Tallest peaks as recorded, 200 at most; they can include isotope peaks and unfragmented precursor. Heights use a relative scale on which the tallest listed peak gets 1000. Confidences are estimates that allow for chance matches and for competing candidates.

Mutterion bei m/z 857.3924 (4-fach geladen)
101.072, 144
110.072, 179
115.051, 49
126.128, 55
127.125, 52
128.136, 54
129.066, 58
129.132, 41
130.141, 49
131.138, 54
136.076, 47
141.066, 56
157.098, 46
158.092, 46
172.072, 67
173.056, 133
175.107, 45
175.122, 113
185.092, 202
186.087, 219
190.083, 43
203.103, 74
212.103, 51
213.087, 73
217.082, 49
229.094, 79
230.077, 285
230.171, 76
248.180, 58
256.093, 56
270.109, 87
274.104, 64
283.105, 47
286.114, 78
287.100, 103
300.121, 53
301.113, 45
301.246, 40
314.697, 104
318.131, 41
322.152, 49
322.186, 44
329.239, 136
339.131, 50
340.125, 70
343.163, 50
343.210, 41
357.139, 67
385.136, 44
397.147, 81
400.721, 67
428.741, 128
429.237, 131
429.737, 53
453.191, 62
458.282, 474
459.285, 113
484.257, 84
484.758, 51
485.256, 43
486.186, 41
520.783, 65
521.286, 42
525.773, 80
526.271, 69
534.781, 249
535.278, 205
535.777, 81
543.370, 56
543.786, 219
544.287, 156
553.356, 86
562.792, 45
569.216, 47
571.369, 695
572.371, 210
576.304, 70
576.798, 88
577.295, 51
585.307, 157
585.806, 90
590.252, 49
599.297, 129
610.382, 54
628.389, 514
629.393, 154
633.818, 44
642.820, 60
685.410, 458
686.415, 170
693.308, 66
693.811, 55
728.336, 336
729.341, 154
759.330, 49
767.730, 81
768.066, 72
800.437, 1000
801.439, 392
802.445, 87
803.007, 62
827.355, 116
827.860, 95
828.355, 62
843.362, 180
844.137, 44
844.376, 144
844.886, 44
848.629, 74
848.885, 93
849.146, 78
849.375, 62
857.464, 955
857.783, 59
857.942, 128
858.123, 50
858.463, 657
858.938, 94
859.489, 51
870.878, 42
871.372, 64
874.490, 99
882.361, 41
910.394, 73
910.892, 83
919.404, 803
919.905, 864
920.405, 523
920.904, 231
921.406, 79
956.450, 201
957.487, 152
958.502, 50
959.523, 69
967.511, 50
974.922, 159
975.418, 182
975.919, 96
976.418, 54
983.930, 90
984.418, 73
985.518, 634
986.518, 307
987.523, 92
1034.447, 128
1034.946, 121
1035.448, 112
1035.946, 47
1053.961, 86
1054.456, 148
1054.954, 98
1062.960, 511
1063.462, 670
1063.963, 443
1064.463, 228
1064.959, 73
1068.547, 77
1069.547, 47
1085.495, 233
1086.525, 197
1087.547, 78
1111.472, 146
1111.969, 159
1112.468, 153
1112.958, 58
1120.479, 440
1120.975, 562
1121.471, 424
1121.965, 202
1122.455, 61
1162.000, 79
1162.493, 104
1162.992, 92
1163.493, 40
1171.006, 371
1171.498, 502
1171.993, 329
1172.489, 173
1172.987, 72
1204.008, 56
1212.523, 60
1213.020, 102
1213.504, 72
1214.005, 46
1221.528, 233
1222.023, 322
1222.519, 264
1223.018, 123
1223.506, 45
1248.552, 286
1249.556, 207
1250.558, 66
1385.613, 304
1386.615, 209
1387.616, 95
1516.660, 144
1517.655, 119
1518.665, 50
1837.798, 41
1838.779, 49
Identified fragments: 175.122 y1, 322.186 y2, 599.297 y4, 728.336 y5, 843.362 y6, 956.450 y7, 1085.495 y8, 1248.552 y9, 1385.613 y10, 693.308 y10^2, 1516.660 y11, 827.355 y12^2, 870.878 y13^2, 1837.798 y14, 919.404 y14^2, 983.930 y15^2, 1034.447 y16^2, 1062.960 y17^2, 1120.479 y18^2, 1171.006 y19^2, 1221.528 y20^2, 329.239 b1, 458.282 b2, 571.369 b3, 628.389 b4, 685.410 b5, 800.437 b6, 985.518 b8, 158.092 y1-NH3, 910.394 y14-H2O^2, 974.922 y15-H2O^2, 1053.961 y17-H2O^2, 1054.456 y17-NH3^2, 1111.472 y18-H2O^2, 1162.000 y19-H2O^2, 1212.523 y20-H2O^2, 1213.020 y20-NH3^2, 553.356 b3-H2O, 610.382 b4-H2O, 967.511 b8-H2O, 1068.547 b9-H2O, 301.246 a1, 543.370 a3, 115.051 internal GG, 157.098 internal PS-CO, 173.056 internal GD, 175.107 internal TT-CO, 185.092 internal PS, 186.087 internal GQ, 203.103 internal TT, 217.082 internal TD, 230.077 internal GGD, 256.093 internal TDG-H2O, 274.104 internal TDG, 287.100 internal GGDG, 300.121 internal TTD-H2O, 301.113 internal DGQ, 318.131 internal TTD, 322.152 internal PSH, 343.163 internal IGGD, 453.191 internal PSHM, 590.252 internal PSHMH, 101.072 Q immonium, 110.072 H immonium, 136.076 Y immonium, 230.171 intact tag, 126.128 reporter, 127.125 reporter, 128.136 reporter, 129.132 reporter, 130.141 reporter, 131.138 reporter, 459.285 b2 M+1, 572.371 b3 M+1, 629.393 b4 M+1, 686.415 b5 M+1, 693.811 y10^2 M+1, 729.341 y5 M+1, 801.439 b6 M+1, 802.445 b6 M+2, 827.860 y12^2 M+1, 828.355 y12^2 M+2, 871.372 y13^2 M+1, 910.892 y14-H2O^2 M+1, 919.905 y14^2 M+1, 920.405 y14^2 M+2, 920.904 y14^2 M+3, 975.418 y15-H2O^2 M+1, 975.919 y15-H2O^2 M+2, 976.418 y15-H2O^2 M+3, 986.518 b8 M+1, 987.523 b8 M+2, 1034.946 y16^2 M+1, 1035.448 y16^2 M+2, 1035.946 y16^2 M+3, 1054.954 y17-NH3^2 M+1, 1063.462 y17^2 M+1, 1063.963 y17^2 M+2, 1064.463 y17^2 M+3, 1069.547 b9-H2O M+1, 1111.969 y18-H2O^2 M+1, 1112.468 y18-H2O^2 M+2, 1120.975 y18^2 M+1, 1121.471 y18^2 M+2, 1121.965 y18^2 M+3, 1162.493 y19-H2O^2 M+1, 1162.992 y19-H2O^2 M+2, 1163.493 y19-H2O^2 M+3, 1171.498 y19^2 M+1, 1171.993 y19^2 M+2, 1172.489 y19^2 M+3, 1222.023 y20^2 M+1, 1222.519 y20^2 M+2, 1223.018 y20^2 M+3, 1249.556 y9 M+1, 1250.558 y9 M+2, 1386.615 y10 M+1, 1387.616 y10 M+2, 1517.655 y11 M+1, 1518.665 y11 M+2
Best hit: (tmt)-VEIGGDGQTTDGTEPSHMHYELDENYFR
Probability correct: 99%
Formula: C144[13C]4H217N38[15N]O53S; Error: +2.8 ppm; Protein: Galactocerebrosidase (Galc, G3V6H1); Residues: 100-127; Order not fixed by the main ion series: G7-Q8, N25-Y26

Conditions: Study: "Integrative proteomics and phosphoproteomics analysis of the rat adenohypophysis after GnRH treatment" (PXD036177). The sample derives from Rattus norvegicus. The sample: material: adenohypophysis; multiplexed conditions: negative control and GnRH (gonadorelin) treated. The digestion used trypsin. Fragment spectra were generated by HCD and measured on Q Exactive HF.